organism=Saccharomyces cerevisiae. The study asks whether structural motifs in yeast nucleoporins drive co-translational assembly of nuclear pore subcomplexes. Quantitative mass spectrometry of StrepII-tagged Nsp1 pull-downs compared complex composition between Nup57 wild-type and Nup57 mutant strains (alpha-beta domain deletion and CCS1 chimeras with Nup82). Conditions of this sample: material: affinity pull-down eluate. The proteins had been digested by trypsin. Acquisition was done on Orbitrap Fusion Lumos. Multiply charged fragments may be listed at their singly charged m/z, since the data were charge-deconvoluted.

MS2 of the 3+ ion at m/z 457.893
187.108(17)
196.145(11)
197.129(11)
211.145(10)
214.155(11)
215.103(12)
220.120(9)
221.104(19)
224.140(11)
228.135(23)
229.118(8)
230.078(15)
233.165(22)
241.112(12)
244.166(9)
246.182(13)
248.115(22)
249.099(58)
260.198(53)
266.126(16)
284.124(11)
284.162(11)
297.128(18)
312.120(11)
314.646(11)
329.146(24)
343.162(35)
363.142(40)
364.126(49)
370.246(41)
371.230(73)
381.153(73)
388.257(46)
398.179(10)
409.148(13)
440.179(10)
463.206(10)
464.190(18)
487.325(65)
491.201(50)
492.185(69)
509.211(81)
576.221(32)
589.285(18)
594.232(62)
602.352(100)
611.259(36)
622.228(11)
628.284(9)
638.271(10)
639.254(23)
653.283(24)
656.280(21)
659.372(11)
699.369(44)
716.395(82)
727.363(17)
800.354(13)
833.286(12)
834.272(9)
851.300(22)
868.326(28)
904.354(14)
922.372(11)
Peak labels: 260.198 -> y2 +IK; 388.257 -> y3 +Q; 487.325 -> y4 +V; 244.166 -> y4(2+); 602.352 -> y5 +D; 716.395 -> y6 +N; 266.126 -> b2 +QH; 381.153 -> b3 +D; 509.211 -> b4 +Q; 656.280 -> b5 +F; 370.246 -> y3-H2O; 371.230 -> y3-NH3; 699.369 -> y6-NH3; 248.115 -> b2-H2O; 249.099 -> b2-NH3; 363.142 -> b3-H2O; 364.126 -> b3-NH3; 491.201 -> b4-H2O; 492.185 -> b4-NH3; 638.271 -> b5-H2O; 639.254 -> b5-NH3; 868.326 -> b7-NH3; 628.284 -> a5; 187.108 -> internal-DV-CO; 215.103 -> internal-DV; 228.135 -> internal-VQ; 230.078 -> internal-ND; 329.146 -> internal-NDV; 343.162 -> internal-DVQ
Peptide call: QHDQFNDVQIK 99%
PTMs: none
Molecular formula: C59H90N18O20
Calculated mass: 1370.6579 Da
Bonds covered: 8 of 10
Protein: Cell division control protein 3 (CDC3, P32457)
Residues: 20-30
Taxon: Saccharomyces cerevisiae
Observed mass: 1370.657 Da